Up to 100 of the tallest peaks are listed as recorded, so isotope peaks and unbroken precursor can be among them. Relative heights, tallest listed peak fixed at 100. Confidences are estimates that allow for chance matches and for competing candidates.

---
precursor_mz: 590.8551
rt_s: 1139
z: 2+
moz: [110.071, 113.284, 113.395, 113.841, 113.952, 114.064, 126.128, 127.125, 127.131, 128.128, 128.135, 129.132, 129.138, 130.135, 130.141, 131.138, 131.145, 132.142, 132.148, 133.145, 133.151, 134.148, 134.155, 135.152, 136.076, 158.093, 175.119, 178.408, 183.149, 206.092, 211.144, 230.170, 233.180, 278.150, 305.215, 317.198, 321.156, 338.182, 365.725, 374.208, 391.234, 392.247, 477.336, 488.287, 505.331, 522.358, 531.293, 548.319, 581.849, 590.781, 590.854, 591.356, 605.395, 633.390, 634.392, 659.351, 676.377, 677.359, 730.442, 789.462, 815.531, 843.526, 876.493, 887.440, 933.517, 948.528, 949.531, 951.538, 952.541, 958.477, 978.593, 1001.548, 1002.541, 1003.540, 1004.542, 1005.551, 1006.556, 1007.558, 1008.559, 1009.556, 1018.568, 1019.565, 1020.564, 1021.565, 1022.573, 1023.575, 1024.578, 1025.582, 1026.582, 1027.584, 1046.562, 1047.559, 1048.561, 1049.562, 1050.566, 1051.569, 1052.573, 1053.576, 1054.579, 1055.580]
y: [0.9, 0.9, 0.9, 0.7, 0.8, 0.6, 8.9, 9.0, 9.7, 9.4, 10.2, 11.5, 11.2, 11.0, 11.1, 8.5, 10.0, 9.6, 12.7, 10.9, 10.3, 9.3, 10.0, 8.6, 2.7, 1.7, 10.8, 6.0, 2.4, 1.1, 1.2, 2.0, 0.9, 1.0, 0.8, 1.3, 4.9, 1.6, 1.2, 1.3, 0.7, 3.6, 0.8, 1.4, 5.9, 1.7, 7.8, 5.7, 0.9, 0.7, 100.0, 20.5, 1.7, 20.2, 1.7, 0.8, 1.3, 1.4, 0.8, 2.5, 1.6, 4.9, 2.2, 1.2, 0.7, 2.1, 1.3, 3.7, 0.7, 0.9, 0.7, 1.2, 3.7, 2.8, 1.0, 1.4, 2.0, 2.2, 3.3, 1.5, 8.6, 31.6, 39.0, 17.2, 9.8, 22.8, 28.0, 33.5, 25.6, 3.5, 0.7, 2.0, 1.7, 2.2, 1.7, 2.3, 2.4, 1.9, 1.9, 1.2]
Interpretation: [TMTpro]-SLQPLYR
Est. probability: 99%
Lower-ranked matches: none
Modified residues: a TMTpro tag on the N-terminus
Molecular formula: C48[13C]7H90N12[15N]2O14
Mass error: +1.7 ppm
Explained intensity: 56%
Bond coverage: 6 of 6
Source protein: Deoxyribonuclease-2-alpha (DNASE2, O00115)
Location: 78-84
Measured neutral mass: 1179.696 Da
What each peak is: reporter at 126.128; reporter at 127.125; reporter at 127.131; reporter at 128.128; reporter at 128.135; reporter at 129.132; reporter at 129.138; reporter at 130.135; reporter at 130.141; reporter at 131.138; reporter at 131.145; reporter at 132.142; reporter at 132.148; reporter at 133.145; reporter at 133.151; reporter at 134.148; reporter at 134.155; reporter at 135.152; immonium Y at 136.076; y1-NH3 at 158.093; y1 at 175.119; cleaved tag at 305.215; y2-NH3 at 321.156; y2 at 338.182; internal-PLY at 374.208; b1 at 392.247; a2 at 477.336; b2 at 505.331; y4-NH3 at 531.293; y4 at 548.319; p-H2O++ at 581.849; p++ at 590.854; p++ isotope at 591.356; a3 at 605.395; b3 at 633.390; b3 isotope at 634.392; y5-NH3 at 659.351; y5 at 676.377; b4 at 730.442; y6 at 789.462; a5 at 815.531; b5 at 843.526

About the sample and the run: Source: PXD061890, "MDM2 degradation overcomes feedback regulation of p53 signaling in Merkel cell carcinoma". The origin of the sample is Homo sapiens. Digestion protease: trypsin. How were the spectra acquired? On Orbitrap Fusion Lumos, using HCD.